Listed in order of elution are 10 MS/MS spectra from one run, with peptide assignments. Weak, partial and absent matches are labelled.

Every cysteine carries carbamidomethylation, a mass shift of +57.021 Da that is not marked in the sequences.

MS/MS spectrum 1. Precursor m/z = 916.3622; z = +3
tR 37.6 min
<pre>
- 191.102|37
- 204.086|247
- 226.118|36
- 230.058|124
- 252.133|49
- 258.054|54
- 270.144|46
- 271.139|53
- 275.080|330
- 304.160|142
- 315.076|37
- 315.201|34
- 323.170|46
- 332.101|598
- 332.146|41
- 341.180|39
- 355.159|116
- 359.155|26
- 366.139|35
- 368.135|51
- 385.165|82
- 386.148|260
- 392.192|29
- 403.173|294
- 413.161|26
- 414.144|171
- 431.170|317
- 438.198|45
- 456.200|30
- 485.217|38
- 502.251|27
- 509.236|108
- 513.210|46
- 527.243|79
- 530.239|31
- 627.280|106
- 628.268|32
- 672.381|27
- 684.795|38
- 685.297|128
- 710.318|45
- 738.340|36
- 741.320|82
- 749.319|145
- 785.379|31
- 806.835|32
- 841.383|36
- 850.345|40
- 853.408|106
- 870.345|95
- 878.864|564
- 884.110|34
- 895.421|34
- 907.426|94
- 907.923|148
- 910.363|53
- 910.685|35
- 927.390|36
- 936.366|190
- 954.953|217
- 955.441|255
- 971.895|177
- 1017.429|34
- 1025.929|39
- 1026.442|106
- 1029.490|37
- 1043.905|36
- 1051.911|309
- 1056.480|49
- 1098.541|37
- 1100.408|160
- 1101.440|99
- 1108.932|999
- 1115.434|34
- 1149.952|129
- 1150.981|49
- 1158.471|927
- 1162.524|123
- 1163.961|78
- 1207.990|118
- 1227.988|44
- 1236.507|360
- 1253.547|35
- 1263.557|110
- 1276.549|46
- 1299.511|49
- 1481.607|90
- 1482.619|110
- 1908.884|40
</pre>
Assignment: CNGVVNCADGSDEDRNLCGGYEER picked at isotope +1
Posterior probability: 90%
Modifications: only the fixed ones
Calculated mass: 2745.0813 Da
Share of listed intensity explained: 63%
Measured neutral mass: 2746.065 Da (M+1 peak)
Order not shown by the fragments: C1-N2, R15-L17, G19-E22, E23-R24
Assignments:
b2-17: 258.054
int NGV: 271.139
b2: 275.080
y2: 304.160
b3-17: 315.076
b3: 332.101
a4: 403.173
b4-18: 413.161
b4-17: 414.144
b4: 431.170
b5-17: 513.210
b5: 530.239
y10^2: 627.280
y11^2: 684.795
y11^2 13C: 685.297
y6: 710.318
y12^2: 749.319
y13^2: 806.835
y14^2: 850.345
y7: 870.345
y15^2: 878.864
prec-17^3: 910.363
y16^2: 936.366
y17^2: 971.895
y18^2: 1051.911
y19-17^2: 1100.408
y19^2: 1108.932
y20-17^2: 1149.952
y20^2: 1158.471
y21^2: 1207.990
y22-17^2: 1227.988
y22^2: 1236.507
y10: 1253.547

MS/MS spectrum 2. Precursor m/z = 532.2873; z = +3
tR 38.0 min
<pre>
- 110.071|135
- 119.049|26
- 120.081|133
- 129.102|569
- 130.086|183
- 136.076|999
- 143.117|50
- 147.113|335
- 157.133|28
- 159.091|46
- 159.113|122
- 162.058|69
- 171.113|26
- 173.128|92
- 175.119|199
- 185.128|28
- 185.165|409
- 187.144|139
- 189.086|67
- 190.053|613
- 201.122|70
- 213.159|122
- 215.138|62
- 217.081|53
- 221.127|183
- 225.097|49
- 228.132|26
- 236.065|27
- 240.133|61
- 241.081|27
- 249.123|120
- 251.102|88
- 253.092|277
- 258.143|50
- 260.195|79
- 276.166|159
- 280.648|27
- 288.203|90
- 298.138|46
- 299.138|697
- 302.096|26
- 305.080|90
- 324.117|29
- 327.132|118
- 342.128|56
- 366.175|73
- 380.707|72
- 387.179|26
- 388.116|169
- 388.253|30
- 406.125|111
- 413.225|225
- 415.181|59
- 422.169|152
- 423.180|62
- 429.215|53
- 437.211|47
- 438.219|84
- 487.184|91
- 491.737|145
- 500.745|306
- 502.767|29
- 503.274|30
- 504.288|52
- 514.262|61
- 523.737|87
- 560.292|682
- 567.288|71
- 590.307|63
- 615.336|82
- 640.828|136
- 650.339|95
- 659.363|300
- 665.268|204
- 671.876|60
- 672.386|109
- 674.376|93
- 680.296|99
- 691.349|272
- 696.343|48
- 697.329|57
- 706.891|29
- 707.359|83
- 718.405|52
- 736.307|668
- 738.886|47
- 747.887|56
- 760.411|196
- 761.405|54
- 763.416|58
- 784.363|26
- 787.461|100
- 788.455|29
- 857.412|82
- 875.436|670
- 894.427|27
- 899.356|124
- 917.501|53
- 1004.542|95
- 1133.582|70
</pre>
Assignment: VLTFESAQKSDLQK picked at isotope +1
Posterior probability: 99%
Modifications: none
Calculated mass: 1592.8410 Da
Share of listed intensity explained: 20%
Measured neutral mass: 1593.840 Da (M+1 peak)
Order not shown by the fragments: A7-Q8, L12-Q13
Assignments:
F immonium: 120.081
y1-18: 129.102
y1-17: 130.086
y1: 147.113
a2: 185.165
b2: 213.159
y2-17: 258.143
y3: 388.253
b9^2: 502.767
y4: 503.274
y10^2: 567.288
b5: 590.307
y11^2: 640.828
y12^2: 691.349
y6: 718.405
y13-18^2: 738.886
y13^2: 747.887
y8: 917.501
b9: 1004.542
y10: 1133.582

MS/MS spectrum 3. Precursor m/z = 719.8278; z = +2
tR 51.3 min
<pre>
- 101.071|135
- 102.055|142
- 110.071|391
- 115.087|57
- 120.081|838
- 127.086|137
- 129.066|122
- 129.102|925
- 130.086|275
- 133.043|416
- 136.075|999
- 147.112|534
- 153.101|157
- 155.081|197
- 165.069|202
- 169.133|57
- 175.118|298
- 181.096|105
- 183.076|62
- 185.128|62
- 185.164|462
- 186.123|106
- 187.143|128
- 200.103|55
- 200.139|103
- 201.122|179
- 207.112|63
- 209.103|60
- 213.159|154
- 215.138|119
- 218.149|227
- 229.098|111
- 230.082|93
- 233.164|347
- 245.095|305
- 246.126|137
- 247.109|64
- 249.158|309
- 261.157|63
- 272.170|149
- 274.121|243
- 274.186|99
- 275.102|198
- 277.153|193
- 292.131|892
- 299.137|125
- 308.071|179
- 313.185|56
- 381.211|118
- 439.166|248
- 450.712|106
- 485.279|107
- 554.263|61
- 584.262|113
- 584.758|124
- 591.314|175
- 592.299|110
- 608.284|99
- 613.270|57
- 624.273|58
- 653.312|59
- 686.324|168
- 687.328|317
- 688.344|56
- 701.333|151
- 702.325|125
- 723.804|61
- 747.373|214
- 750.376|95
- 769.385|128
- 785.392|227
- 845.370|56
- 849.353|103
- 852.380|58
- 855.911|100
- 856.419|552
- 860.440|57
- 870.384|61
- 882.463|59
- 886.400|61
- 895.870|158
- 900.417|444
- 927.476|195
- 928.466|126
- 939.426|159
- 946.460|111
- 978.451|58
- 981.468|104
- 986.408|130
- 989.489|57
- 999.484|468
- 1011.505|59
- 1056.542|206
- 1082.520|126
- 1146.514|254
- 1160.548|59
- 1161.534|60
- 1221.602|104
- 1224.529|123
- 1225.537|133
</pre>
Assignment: LYASHNVDVM[Oxidation]CL picked at isotope +1
Posterior probability: 99%
Modifications: oxidation on M10
Calculated mass: 1436.6428 Da
Share of listed intensity explained: 33%
Measured neutral mass: 1437.641 Da (M+1 peak)
Order not shown by the fragments: L1-Y2, A3-N6, C11-L12
Assignments:
H immonium: 110.071
C(cam) immonium: 133.043
Y immonium: 136.075
a2: 249.158
y2-18: 274.121
b2: 277.153
y2: 292.131
y3: 439.166
b8^2: 450.712
b6: 686.324
prec-64^2: 687.328
b7: 785.392
b8: 900.417
y8-64: 939.426
b9-18: 981.468
y8-17: 986.408
b9: 999.484
b10-64: 1082.520
b10: 1146.514

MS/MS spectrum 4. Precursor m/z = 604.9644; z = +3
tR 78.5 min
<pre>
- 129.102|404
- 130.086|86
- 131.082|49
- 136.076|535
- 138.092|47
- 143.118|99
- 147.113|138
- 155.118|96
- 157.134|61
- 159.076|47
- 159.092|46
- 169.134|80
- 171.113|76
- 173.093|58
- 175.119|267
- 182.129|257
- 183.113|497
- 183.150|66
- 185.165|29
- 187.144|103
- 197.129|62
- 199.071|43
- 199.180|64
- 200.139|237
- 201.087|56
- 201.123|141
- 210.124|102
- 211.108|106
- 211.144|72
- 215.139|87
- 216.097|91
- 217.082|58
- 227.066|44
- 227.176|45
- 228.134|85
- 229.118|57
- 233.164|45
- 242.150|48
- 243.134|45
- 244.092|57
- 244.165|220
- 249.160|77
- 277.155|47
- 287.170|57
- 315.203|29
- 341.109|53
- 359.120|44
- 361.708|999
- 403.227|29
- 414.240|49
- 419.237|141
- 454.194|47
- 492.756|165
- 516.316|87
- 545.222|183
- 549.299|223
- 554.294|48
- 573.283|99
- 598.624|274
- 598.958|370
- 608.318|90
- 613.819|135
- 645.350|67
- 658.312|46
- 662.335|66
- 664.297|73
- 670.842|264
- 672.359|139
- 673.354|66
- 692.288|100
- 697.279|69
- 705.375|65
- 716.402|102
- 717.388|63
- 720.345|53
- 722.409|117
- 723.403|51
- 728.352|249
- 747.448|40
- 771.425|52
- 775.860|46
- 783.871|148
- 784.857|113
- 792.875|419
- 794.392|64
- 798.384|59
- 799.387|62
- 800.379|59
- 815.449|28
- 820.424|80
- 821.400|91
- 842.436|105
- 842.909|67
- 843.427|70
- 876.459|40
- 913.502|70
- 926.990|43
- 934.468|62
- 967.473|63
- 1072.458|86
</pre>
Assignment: QVEDNELFDFRPFR picked at isotope +1
Posterior probability: 99%
Modifications: none
Calculated mass: 1810.8638 Da
Share of listed intensity explained: 45%
Measured neutral mass: 1811.871 Da (M+1 peak)
Order not shown by the fragments: Q1-V2, F8-D9, F10-R11, P12-F13
Assignments:
y1: 175.119
a2: 200.139
int VE-28: 201.123
y3^2: 210.124
b2-17: 211.108
int EL-28: 215.139
int NE-28: 216.097
b2: 228.134
int VE: 229.118
int EL: 243.134
int NE: 244.092
int EDN-18: 341.109
int EDN: 359.120
y5^2: 361.708
y3: 419.237
b4-18: 454.194
y7^2: 492.756
y8^2: 549.299
prec-18^3: 598.624
prec-17^3: 598.958
y9^2: 613.819
y10^2: 670.842
b6-18: 697.279
y5: 722.409
y11^2: 728.352
y12-18^2: 783.871
y12^2: 792.875
y7-17: 967.473
b9-18: 1072.458

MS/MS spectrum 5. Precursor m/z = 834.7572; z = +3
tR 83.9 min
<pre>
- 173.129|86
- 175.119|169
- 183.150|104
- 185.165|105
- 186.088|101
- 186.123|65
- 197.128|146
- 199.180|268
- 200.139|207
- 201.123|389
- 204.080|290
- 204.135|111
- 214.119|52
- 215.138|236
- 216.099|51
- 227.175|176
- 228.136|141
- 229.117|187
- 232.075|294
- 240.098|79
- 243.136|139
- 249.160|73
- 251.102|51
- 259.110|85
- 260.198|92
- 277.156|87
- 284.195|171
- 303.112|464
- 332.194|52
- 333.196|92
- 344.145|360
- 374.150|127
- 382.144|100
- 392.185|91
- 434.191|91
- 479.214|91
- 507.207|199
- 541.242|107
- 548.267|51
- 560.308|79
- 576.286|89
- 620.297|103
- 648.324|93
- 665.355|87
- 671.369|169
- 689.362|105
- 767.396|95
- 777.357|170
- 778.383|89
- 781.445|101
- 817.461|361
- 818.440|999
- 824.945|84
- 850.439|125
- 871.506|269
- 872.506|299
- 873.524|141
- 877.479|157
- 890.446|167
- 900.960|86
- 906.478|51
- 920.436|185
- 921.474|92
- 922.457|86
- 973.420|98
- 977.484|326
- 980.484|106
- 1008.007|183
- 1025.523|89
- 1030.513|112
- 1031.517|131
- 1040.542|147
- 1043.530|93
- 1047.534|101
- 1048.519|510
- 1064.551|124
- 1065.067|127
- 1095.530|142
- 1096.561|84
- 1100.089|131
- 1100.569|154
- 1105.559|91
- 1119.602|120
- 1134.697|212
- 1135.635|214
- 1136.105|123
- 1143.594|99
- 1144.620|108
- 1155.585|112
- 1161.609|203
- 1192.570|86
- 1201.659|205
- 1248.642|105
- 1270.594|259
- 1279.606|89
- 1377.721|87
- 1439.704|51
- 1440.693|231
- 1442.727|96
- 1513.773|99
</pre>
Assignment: CAAALTITWHQEAQGVVEEFLK picked at isotope +1
Posterior probability: 99%
Modifications: only the fixed ones
Calculated mass: 2500.2420 Da
Share of listed intensity explained: 17%
Measured neutral mass: 2501.250 Da (M+1 peak)
Order not shown by the fragments: C1-A2, T6-I7, H10-Q11, A13-V17, L21-K22
Assignments:
a2: 204.080
y3^2: 204.135
b2: 232.075
y2: 260.198
b3: 303.112
b4: 374.150
y10^2: 560.308
y5-17: 648.324
y5: 665.355
y14^2: 850.439
y15^2: 900.960
y17^2: 1008.007
y18^2: 1064.551
y19^2: 1100.089
y10: 1119.602
y11: 1248.642
y13: 1513.773

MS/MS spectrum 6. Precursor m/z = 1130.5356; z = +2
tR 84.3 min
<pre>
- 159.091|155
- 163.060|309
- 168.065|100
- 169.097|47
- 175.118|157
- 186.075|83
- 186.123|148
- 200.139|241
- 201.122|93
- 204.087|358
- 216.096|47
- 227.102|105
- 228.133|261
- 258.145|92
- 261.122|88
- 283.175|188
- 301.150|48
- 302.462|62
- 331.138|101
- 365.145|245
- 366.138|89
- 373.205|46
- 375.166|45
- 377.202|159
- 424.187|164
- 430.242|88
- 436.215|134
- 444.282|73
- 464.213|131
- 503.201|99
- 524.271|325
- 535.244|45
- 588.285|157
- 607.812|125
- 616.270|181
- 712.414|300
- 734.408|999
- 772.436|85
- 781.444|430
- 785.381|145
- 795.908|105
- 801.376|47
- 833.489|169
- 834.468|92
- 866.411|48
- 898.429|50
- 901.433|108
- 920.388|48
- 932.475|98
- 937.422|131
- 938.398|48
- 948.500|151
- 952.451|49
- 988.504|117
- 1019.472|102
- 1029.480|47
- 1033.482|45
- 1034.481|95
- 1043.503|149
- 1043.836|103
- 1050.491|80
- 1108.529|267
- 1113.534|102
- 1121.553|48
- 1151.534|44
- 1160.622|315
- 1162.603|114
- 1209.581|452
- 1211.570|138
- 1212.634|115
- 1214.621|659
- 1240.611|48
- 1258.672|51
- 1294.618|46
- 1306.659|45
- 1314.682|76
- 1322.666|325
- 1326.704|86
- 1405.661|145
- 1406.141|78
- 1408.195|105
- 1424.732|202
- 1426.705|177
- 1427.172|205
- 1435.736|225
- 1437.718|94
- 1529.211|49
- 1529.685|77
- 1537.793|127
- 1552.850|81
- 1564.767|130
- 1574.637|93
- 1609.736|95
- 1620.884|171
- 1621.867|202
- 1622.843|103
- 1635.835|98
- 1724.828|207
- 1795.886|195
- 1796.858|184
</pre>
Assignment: YSNVACELLTCDVPIFTEK picked at isotope +1
Posterior probability: 99%
Modifications: only the fixed ones
Calculated mass: 2258.0599 Da
Share of listed intensity explained: 33%
Measured neutral mass: 2259.057 Da (M+1 peak)
Order not shown by the fragments: Y1-N3, P14-I15, T17-K19
Assignments:
y2-18: 258.145
int SNV: 301.150
b3: 365.145
int LTC: 375.166
y3: 377.202
a4: 436.215
b4: 464.213
y4: 524.271
b5: 535.244
y6: 734.408
y7: 833.489
y15^2: 898.429
b8-17: 920.388
b8: 937.422
y8: 948.500
b9-17: 1033.482
b9-17 13C: 1034.481
b9: 1050.491
y9: 1108.529
b10: 1151.534
y10: 1209.581
y11: 1322.666
y12: 1435.736
y13: 1564.767
y14: 1724.828
y15: 1795.886

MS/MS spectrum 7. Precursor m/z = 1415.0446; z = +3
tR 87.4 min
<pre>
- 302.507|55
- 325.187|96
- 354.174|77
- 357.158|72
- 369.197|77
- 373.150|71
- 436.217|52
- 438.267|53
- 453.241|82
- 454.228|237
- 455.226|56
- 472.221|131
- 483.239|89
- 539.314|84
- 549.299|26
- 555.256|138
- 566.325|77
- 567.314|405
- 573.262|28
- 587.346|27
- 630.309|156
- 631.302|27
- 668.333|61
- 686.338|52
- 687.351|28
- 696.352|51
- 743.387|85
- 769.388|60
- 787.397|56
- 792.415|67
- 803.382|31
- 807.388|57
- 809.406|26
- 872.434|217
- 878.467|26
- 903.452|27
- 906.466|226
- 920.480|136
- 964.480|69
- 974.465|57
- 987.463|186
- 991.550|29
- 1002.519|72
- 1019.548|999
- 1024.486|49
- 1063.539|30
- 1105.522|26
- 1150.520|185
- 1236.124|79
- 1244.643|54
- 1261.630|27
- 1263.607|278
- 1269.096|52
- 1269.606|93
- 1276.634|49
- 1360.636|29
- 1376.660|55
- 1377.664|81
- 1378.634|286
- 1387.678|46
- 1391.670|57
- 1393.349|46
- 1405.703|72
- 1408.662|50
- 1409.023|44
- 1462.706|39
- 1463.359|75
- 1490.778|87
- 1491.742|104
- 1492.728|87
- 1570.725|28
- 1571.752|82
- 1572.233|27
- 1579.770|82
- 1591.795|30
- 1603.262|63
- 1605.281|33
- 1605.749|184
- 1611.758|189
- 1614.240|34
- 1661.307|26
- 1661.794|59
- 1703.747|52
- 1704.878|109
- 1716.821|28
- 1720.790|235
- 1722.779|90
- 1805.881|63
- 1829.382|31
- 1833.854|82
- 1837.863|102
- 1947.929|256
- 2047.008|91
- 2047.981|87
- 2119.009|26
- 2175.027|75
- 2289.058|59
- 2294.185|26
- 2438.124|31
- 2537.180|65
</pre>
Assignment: IPGGLEPQQVPQM[Oxidation]VTITFNGAVNIDNIDLYDEIFNGHR picked at isotope +2
Posterior probability: 98%
Modifications: oxidation on M13
Calculated mass: 4240.0899 Da
Share of listed intensity explained: 73%
Measured neutral mass: 4242.112 Da (M+2 peak)
Order not shown by the fragments: P2-G4, P7-Q8, P11-Q12, T17-F18, G20-A21, G36-R38
Assignments:
b4: 325.187
int PQQ: 354.174
y3: 369.197
int PQM[Oxidation]: 373.150
b5: 438.267
int PQQV: 453.241
int PGGLE: 454.228
int VPQM[Oxidation]: 472.221
y4: 483.239
a6: 539.314
b6-18: 549.299
b6: 567.314
y5: 630.309
y6: 743.387
b8: 792.415
y13^2: 803.382
y7: 872.434
b9-17: 903.452
b9: 920.480
y16^2: 974.465
y8: 987.463
a10: 991.550
b10-17: 1002.519
b10: 1019.548
y9: 1150.520
b12: 1244.643
y10: 1263.607
y22^2: 1269.096
y22^2 13C: 1269.606
y11-18: 1360.636
y37^3: 1376.660
y11: 1378.634
b13: 1391.670
prec-17^3: 1408.662
b14: 1490.778
y12: 1491.742
y28-64^2: 1579.770
b15: 1591.795
y28-17^2: 1603.262
y13: 1605.749
y28^2: 1611.758
y29^2: 1661.307
y29^2 13C: 1661.794
y14-17: 1703.747
b16: 1704.878
y30-17^2: 1716.821
y14: 1720.790
y32-64^2: 1805.881
y32-17^2: 1829.382
y15: 1833.854
y32^2: 1837.863
y16: 1947.929
y17: 2047.008
y19: 2175.027
y20: 2289.058
b22: 2294.185
y22: 2537.180

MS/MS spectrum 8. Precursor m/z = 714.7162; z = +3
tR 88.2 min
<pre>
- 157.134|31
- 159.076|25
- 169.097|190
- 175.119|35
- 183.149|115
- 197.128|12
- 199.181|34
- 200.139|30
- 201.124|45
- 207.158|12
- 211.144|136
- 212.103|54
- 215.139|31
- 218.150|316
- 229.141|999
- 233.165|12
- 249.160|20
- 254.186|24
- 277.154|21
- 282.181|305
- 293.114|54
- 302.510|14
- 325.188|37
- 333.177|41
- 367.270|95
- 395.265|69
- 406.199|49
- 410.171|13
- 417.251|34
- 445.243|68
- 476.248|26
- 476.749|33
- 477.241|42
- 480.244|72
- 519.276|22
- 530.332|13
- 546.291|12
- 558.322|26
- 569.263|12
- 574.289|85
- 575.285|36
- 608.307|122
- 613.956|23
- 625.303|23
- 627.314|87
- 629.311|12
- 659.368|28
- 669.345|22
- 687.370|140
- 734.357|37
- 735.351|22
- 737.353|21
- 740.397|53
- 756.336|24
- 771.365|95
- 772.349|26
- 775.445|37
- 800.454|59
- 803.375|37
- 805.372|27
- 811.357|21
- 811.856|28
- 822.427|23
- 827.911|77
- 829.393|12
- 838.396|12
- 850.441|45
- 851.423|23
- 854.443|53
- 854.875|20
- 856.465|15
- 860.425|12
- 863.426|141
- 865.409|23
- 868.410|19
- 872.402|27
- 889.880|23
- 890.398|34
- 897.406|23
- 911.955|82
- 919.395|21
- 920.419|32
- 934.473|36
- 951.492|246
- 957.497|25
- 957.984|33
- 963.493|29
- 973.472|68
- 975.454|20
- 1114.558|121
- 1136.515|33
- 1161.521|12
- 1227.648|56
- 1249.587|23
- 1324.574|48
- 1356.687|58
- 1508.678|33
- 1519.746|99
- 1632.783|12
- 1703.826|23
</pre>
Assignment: ILLHDHDEYLNKDVFLR picked at isotope +2
Posterior probability: 25%
Measured neutral mass: 2141.127 Da (M+2 peak)
Assignments:
y1: 175.119
a2: 199.181
y5^2: 325.188
b10^2: 625.303
y15^2: 957.497
b8: 973.472
b9: 1136.515

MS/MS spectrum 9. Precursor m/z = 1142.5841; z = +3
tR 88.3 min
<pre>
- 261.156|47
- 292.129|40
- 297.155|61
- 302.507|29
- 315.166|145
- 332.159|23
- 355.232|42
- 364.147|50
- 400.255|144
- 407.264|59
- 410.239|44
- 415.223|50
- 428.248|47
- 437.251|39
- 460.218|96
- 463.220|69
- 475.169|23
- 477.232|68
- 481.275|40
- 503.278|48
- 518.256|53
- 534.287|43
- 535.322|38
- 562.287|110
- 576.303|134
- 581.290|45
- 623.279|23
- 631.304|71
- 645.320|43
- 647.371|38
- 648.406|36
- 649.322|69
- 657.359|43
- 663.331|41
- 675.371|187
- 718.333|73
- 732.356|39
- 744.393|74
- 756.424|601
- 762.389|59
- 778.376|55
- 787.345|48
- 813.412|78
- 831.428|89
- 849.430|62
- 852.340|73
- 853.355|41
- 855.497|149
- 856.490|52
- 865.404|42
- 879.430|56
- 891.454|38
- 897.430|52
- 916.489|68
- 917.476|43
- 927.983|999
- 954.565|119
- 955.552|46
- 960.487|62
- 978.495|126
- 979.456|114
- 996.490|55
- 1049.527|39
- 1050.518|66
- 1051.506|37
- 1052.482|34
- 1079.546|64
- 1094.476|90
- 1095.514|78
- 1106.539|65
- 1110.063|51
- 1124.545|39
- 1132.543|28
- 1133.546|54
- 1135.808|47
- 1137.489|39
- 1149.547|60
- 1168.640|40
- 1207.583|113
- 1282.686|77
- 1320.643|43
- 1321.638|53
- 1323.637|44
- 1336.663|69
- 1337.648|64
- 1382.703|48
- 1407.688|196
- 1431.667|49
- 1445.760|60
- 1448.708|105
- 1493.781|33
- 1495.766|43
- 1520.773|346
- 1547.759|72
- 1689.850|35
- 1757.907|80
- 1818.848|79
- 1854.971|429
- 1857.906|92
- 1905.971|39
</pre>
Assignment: IIELFHYYQEALPAYQ[Deamidated]YNDVVVPGVNIEK
Posterior probability: 50%
Runners-up: IIELFHYYQEALPAYQYNDVVVPGVNIEK picked at isotope +1 (prob. 30%)
Measured neutral mass: 3424.730 Da
Assignments, assuming the first:
int PAY: 332.159
int AYQ[Deamidated]: 364.147
y8^2: 428.248
int PGVNI: 481.275
y4: 503.278
y7: 756.424
y8: 855.497
b7: 916.489
b15-18^2: 917.476
y9: 954.565
b8: 1079.546
y20^2: 1110.063
y11: 1168.640
y12: 1282.686
b10: 1336.663
b11: 1407.688
y13: 1445.760
b12: 1520.773
y17: 1905.971

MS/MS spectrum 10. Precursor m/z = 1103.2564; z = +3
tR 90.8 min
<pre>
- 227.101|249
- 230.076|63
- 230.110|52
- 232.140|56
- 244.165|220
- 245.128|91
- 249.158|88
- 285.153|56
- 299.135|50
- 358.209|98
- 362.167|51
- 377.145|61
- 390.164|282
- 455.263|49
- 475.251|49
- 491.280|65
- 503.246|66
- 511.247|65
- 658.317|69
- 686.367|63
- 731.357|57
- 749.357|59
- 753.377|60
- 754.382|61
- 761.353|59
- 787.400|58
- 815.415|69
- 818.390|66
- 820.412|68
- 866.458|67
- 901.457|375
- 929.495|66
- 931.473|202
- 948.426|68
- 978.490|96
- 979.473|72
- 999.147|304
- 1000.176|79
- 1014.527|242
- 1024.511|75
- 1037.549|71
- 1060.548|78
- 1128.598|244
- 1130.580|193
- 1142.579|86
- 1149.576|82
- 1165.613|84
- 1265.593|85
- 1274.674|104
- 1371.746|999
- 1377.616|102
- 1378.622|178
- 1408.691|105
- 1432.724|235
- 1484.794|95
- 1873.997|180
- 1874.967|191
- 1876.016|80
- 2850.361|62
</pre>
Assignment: SAASYTLGNIAVGNLPEYLPFILSEIEAQPK picked at isotope +2
Posterior probability: 90%
Modifications: none
Calculated mass: 3304.7231 Da
Share of listed intensity explained: 47%
Measured neutral mass: 3306.747 Da (M+2 peak)
Order not shown by the fragments: S1-A3, S4-I10, A11-L15, P16-Y18, F21-I22, S24-Q29, P30-K31
Assignments:
b3: 230.110
y2: 244.165
int LGN: 285.153
b4-18: 299.135
int LPF: 358.209
int PEY: 390.164
int LPEY: 503.246
y12^2: 686.367
y8: 901.457
b10: 978.490
y9: 1014.527
b12-18: 1130.580
y11: 1274.674
y12: 1371.746
b15: 1432.724
y13: 1484.794
y16: 1873.997

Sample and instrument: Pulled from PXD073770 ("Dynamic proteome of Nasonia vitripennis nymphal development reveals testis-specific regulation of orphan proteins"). Organism(s): Nasonia vitripennis. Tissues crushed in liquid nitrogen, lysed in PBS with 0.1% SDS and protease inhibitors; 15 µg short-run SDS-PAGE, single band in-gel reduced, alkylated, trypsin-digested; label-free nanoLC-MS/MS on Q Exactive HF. The protease here was trypsin. These spectra were measured on Q Exactive HF.